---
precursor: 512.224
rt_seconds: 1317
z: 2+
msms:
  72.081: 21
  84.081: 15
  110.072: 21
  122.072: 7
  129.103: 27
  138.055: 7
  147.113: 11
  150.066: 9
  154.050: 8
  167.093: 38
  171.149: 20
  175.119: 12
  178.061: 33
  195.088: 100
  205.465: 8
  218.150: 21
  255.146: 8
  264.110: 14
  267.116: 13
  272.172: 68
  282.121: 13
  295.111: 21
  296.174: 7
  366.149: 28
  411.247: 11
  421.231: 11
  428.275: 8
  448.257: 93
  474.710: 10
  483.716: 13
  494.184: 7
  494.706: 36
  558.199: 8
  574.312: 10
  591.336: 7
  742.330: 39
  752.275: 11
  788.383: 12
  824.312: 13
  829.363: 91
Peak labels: 175.119 [y1 +R], 272.172 [y2 +P], 428.275 [y3 +R], 591.336 [y4 +Y], 296.174 [y4++], 742.330 [y5 +C[Trioxidation]], 829.363 [y6 +S], 483.716 [y7++ +H], 195.088 [b2 +GH], 282.121 [b3 +S], 752.275 [b6 +C[Trioxidation]YR], 255.146 [y2-NH3], 411.247 [y3-NH3], 574.312 [y4-NH3], 474.710 [y7-H2O++], 264.110 [b3-H2O], 167.093 [a2], 558.199 [internal-SC[Trioxidation]YR], 110.072 [imm H]
Plausible peptides:
  GHSC[Trioxidation]YRPR | 90%
Modified residues: trioxidation on C4 | Share of listed intensity explained: 54% | Neutral mass: 1022.433 Da | Residues whose order the peaks leave open: none

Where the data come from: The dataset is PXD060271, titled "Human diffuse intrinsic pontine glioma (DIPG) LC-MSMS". The sample was obtained from Homo sapiens. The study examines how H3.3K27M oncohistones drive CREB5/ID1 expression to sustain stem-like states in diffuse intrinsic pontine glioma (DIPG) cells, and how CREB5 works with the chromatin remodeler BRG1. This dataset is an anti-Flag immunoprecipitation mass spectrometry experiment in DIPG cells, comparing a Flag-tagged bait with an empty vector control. The sample: material: cells; extract: anti-Flag immunoprecipitation. The protease used was trypsin. Acquired on Q Exactive HF with HCD.